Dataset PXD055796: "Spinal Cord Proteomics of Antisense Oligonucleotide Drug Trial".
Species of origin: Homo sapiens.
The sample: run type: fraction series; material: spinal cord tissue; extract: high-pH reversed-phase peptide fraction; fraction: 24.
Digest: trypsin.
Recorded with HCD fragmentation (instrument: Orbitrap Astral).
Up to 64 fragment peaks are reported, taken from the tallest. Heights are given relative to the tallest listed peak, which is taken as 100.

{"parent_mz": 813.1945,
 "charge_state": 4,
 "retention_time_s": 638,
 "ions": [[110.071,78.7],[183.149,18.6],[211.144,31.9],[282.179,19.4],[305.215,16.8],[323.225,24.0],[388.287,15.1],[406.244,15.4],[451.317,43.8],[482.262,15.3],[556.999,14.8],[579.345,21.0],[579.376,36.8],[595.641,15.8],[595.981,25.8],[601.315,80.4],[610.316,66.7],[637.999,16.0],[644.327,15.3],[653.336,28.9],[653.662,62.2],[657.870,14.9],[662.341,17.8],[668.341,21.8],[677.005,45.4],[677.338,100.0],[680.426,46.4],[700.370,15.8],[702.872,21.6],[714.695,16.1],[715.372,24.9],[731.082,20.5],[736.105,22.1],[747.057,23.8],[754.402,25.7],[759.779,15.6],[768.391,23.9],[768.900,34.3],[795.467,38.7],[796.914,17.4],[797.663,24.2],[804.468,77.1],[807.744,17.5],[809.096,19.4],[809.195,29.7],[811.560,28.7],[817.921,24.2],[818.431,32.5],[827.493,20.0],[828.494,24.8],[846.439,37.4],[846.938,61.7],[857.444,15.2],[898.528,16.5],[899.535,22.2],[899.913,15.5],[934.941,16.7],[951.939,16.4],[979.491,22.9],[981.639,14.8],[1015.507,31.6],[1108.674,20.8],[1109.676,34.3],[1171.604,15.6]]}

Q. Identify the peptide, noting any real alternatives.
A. (+304.21)-K(+304.21)GDTFSC(+57.02)MVGHEALPLAFTQK(+304.21)
P(correct): 99%

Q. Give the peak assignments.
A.
110.07 → imm(H)
282.18 → int(ALP)
305.22 → tag ion
451.32 → y1
579.35 → b5^2
579.38 → y2
610.32 → b11^3
653.34 → b12^3
677.01 → b13^3
677.34 → b13^3 M+1
680.43 → y3
702.87 → b7^2
714.70 → b14^3
747.06 → b15^3
768.39 → b8^2
768.90 → b8^2 M+1
817.92 → b9^2
827.49 → y4
846.44 → b10^2
846.94 → b10^2 M+1
857.44 → b18^3
898.53 → y5
979.49 → b12^2
1108.67 → y7

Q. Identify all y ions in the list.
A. y1, y2, y3, y4, y5 and y7.

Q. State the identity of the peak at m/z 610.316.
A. Ion: b11^3. m/z: 610.316. Corresponds to the first 11 residues (KGDTFSCMVGH), charge 3+.

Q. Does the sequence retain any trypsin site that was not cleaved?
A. 1, after K1.